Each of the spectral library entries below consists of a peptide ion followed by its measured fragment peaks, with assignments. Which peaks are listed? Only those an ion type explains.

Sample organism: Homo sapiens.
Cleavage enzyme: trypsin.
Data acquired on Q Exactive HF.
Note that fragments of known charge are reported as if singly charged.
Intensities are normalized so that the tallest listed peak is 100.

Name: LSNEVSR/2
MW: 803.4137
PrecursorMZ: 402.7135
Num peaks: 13
158.092 11 y1-NH3
173.128 27 a2
175.119 66 y1
201.124 13 b2
244.140 10 y2-H2O
245.124 12 y2-NH3
262.151 100 y2
361.217 18 y3
490.257 9 y4
604.302 48 y5
673.326 9 y6-H2O
674.309 14 y6-NH3
691.338 64 y6
Estimated confidence: 99%